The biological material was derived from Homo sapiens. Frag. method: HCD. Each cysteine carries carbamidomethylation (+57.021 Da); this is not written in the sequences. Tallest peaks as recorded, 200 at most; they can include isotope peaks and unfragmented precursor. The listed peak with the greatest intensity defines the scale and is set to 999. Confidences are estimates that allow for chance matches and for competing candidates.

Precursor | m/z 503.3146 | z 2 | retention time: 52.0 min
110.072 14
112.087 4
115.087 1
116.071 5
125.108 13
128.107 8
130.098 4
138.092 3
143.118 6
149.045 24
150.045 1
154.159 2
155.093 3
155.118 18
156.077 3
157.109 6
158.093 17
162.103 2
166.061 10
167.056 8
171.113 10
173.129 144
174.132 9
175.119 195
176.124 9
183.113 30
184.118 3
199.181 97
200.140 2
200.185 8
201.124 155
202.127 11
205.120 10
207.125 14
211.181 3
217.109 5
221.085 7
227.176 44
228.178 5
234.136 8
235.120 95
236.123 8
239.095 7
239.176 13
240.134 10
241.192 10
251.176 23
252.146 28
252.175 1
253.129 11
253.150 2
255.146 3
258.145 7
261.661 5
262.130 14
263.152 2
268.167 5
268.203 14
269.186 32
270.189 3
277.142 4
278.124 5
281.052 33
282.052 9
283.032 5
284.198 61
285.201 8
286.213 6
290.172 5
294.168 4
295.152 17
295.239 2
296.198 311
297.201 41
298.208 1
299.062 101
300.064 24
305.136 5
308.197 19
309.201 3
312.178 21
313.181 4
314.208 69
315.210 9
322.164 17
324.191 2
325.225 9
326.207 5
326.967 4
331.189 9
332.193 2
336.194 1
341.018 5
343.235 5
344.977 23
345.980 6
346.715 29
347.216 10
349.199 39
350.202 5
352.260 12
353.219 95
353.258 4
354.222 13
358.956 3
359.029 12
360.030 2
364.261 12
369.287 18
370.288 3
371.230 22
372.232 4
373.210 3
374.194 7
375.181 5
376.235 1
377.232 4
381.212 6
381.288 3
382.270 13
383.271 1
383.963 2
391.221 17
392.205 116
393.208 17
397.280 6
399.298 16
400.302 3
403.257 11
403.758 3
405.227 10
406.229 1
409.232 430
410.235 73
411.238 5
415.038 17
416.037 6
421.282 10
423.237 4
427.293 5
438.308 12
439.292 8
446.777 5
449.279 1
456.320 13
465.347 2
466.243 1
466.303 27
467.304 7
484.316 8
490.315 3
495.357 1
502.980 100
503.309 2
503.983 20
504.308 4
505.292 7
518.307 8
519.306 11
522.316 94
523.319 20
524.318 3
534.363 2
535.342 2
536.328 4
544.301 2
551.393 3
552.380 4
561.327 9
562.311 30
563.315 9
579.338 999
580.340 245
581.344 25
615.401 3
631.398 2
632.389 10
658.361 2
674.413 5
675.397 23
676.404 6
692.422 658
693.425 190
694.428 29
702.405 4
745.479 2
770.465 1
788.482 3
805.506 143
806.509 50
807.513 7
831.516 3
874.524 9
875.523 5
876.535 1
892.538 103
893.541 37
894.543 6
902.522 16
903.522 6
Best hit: LSILGLPHR
Assignment confidence: confident
Molecular formula: C46H80N14O11 | Calculated mass: 1004.6131 Da | Precursor mass error: +1.5 ppm | Explained intensity: 81% | Bond coverage: 8 of 8 | Order not fixed by the main ion series: none
Labelled peaks:
- 579.338: y5+
- 692.422: y6+
- 409.232: y3+
- 296.198: b3-H2O+
- 580.340: y5+ 13C
- 175.119: y1+
- 693.425: y6+ 13C
- 201.124: b2+
- 173.129: a2+
- 805.506: y7+
- 392.205: y3-NH3+
- 892.538: y8+
- 199.181: int. IL-CO
- 235.120: int. PH
- 522.316: y4+
- 410.235: y3+ 13C
- 314.208: b3+
- 284.198: int. ILG
- 806.509: y7+ 13C
- 227.176: int. IL
- 297.201: b3-H2O+ 13C
- 893.541: y8+ 13C
- 183.113: b2-H2O+
- 562.311: y5-NH3+
- 346.715: y6++
- 694.428: y6+ 13C2
- 466.303: b5-H2O+
- 581.344: y5+ 13C2
- 675.397: y6-NH3+
- 371.230: int. SILG
- 312.178: y2+
- 523.319: y4+ 13C
- 393.208: y3-NH3+ 13C
- 391.221: y3-H2O+
- 158.093: y1-NH3+
- 295.152: y2-NH3+
- 399.298: a4+
- 110.072: imm. H
- 207.125: int. PH-CO
- 456.320: a5+
- 202.127: b2+ 13C
- 403.257: y7++
- 171.113: int. LG
- 405.227: int. GLPH
- 347.216: y6++ 13C
- 174.132: a2+ 13C
- 176.124: y1+ 13C
- 874.524: y8-H2O+
- 315.210: b3+ 13C
- 563.315: y5-NH3+ 13C
- 200.185: int. IL-CO 13C
- 285.201: int. ILG 13C
- 236.123: int. PH 13C
- 484.316: b5+
- 467.304: b5-H2O+ 13C
- 807.513: y7+ 13C2
- 505.292: y4-NH3+
- 676.404: y6-NH3+ 13C
- 157.109: y1-H2O+
- 286.213: a3+
- 143.118: int. LG-CO
- 894.543: y8+ 13C2
- 397.280: int. ILGL
- 228.178: int. IL 13C
- 446.777: y8++
- 261.661: y4++
- 268.167: int. GLP
- 290.172: y5++
- 875.523: y8-H2O+ 13C
- 427.293: b4+
- 411.238: y3+ 13C2
- 294.168: y2-H2O+
- 372.232: int. SILG 13C
- 313.181: y2+ 13C
- 504.308: y4-H2O+
- 112.087: imm. R-NH3
- 403.758: y7++ 13C
- 788.482: y7-NH3+
- 524.318: y4+ 13C2
- 400.302: a4+ 13C
- 184.118: b2-H2O+ 13C
- 831.516: b8+
- 298.208: b3-H2O+ 13C2
- 406.229: int. GLPH 13C